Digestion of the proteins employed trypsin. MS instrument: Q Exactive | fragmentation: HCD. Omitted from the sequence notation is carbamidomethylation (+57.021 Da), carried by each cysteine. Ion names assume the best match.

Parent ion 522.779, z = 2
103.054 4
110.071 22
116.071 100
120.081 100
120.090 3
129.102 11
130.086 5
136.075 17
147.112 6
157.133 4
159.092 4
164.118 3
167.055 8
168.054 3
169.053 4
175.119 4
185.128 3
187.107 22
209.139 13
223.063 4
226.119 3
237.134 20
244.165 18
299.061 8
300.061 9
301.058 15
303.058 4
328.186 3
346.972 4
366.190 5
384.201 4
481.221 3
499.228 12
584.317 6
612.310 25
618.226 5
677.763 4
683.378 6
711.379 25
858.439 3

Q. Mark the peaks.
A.
110.071: imm. H
116.071: y1
120.081: imm. F
187.107: y2
209.139: a2
237.134: b2
328.186: int(DLV)
366.190: b3-H2O
384.201: b3
481.221: b4-H2O
499.228: b4
584.317: a5
612.310: b5
711.379: b6
858.439: b7

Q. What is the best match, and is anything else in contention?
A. HVFDLVFAP [99%]

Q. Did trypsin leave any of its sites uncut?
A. No site was missed.